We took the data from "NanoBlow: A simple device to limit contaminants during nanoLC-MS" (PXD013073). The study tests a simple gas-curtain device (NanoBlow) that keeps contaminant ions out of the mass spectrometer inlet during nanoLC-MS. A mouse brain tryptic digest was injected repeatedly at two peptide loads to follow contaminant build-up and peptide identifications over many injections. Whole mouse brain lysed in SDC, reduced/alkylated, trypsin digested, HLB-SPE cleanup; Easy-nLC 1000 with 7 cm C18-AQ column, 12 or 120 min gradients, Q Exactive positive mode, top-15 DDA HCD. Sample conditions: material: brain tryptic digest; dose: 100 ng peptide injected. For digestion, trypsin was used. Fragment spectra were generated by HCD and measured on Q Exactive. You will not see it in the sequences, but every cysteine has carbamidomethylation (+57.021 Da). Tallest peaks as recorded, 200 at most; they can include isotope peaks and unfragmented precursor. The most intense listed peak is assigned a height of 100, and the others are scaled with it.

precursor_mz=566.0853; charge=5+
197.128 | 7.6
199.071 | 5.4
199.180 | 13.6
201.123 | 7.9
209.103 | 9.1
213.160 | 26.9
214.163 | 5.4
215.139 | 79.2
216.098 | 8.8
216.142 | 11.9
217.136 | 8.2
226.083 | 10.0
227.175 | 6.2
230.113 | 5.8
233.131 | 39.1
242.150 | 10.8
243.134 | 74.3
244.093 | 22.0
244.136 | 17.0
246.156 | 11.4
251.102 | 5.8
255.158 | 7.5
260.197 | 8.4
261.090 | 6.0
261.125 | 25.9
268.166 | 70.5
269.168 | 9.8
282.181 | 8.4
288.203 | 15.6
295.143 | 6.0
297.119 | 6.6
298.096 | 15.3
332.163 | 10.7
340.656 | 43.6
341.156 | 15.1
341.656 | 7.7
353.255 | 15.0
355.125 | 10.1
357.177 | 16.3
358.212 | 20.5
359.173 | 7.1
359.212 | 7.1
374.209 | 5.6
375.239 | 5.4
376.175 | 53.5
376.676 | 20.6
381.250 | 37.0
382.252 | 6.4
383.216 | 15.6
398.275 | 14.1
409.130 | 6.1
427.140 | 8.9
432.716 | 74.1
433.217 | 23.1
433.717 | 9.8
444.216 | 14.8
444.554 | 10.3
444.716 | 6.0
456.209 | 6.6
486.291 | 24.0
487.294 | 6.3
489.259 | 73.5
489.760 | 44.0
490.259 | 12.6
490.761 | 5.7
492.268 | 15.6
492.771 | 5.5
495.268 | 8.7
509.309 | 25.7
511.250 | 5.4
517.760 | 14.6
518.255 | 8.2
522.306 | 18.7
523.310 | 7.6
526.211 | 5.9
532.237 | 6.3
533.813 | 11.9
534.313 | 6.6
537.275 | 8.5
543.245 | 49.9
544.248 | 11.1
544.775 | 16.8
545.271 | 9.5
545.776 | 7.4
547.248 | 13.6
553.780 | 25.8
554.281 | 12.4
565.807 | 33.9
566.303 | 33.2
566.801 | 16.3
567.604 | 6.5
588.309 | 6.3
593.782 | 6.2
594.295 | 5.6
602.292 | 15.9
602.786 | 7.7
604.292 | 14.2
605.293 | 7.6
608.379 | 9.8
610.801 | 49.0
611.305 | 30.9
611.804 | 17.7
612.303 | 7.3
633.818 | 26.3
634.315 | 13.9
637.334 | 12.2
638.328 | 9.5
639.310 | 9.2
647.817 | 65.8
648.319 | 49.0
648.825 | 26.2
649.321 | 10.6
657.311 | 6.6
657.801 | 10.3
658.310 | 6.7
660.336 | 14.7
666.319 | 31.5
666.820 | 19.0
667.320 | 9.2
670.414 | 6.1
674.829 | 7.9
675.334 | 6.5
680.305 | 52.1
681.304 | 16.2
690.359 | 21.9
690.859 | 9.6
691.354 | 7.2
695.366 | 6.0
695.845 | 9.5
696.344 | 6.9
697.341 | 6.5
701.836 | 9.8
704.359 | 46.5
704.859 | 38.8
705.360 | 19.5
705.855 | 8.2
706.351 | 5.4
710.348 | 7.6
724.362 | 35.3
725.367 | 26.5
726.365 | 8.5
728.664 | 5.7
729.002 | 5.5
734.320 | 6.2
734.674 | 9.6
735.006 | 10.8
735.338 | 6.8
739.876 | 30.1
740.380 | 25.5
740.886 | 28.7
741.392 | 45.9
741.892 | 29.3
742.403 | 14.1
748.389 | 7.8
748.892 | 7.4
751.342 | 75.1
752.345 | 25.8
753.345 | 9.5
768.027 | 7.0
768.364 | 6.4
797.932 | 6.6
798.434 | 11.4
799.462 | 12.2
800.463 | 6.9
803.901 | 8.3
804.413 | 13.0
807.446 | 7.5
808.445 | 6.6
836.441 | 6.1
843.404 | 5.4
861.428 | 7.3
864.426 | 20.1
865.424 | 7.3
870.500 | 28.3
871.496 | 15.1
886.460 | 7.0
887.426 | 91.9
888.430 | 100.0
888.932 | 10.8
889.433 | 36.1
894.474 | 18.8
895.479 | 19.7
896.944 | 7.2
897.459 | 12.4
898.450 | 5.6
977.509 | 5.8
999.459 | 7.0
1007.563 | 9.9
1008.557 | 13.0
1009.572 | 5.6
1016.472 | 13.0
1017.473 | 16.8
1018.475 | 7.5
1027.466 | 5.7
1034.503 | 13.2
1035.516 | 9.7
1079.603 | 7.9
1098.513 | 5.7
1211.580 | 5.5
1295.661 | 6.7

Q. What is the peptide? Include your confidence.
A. PAVLQVECHPYLAQNELIAHCHAR - high

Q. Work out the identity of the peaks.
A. 246.16 y2 | 383.22 y3 | 543.25 y4 | 680.31 y5 | 340.66 y5++ | 751.34 y6 | 376.18 y6++ | 864.43 y7 | 432.72 y7++ | 977.51 y8 | 489.26 y8++ | 553.78 y9++ | 610.80 y10++ | 674.83 y11++ | 710.35 y12++ | 896.94 y15++ | 268.17 b3 | 381.25 b4 | 509.31 b5 | 608.38 b6 | 1034.50 b9 | 517.76 b9++ | 647.82 b11++ | 704.36 b12++ | 739.88 b13++ | 803.90 b14++ | 734.32 y6-NH3 | 544.78 y9-H2O++ | 602.29 y10-NH3++ | 666.32 y11-NH3++ | 701.84 y12-NH3++ | 888.43 y15-NH3++ | 695.85 b12-NH3++ | 353.26 a4 | 199.18 internal-LI-CO | 209.10 internal-AH | 213.16 internal-VL | 215.14 internal-EL-CO | 216.10 internal-NE-CO | 226.08 internal-NE-H2O | 227.18 internal-LI | 242.15 internal-LQ | 243.13 internal-EL | 244.09 internal-NE | 261.13 internal-PY | 298.10 internal-CH | 357.18 internal-QVE | 374.21 internal-PYL | 409.13 internal-ECH-H2O | 427.14 internal-ECH | 526.21 internal-VECH | 214.16 internal-VL iso1 | 216.14 internal-EL-CO iso1 | 244.14 internal-EL iso1 | 269.17 b3 iso1 | 341.16 y5++ iso1 | 341.66 y5++ iso2 | 376.68 y6++ iso1 | 382.25 b4 iso1 | 433.22 y7++ iso1 | 433.72 y7++ iso2 | 489.76 y8++ iso1 | 490.26 y8++ iso2 | 490.76 y8++ iso3 | 544.25 y4 iso1 | 545.27 y9-H2O++ iso1 | 545.78 y9-H2O++ iso2 | 554.28 y9++ iso1 | 611.31 y10++ iso1 | 611.80 y10++ iso2 | 612.30 y10++ iso3 | 648.32 b11++ iso1 | 648.83 b11++ iso2 | 649.32 b11++ iso3 | 666.82 y11-NH3++ iso1 | 667.32 y11-NH3++ iso2 | 675.33 y11++ iso1 | 681.30 y5 iso1 | 696.34 b12-NH3++ iso1 | 704.86 b12++ iso1 | 705.36 b12++ iso2 | 705.86 b12++ iso3 | 740.38 b13++ iso1 | 740.89 b13++ iso2 | 741.39 b13++ iso3 | 752.35 y6 iso1 | 753.35 y6 iso2 | 865.42 y7 iso1 | 888.93 y15-NH3++ iso1 | 1035.52 b9 iso1

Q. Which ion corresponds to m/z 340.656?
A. The peak at m/z 340.656 is y5++: the last 5 residues (HCHAR), charge 2+.

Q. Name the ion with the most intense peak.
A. Peak at m/z 888.430, assigned y15-NH3++: the last 15 residues (PYLAQNELIAHCHAR), charge 2+ after loss of ammonia.

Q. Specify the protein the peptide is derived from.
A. Aldo-keto reductase family 1 member A1 (Akr1a1, Q9JII6), residues 180 to 203.

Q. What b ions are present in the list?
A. b3, b4, b5, b6, b9, b11, b12, b13 and b14.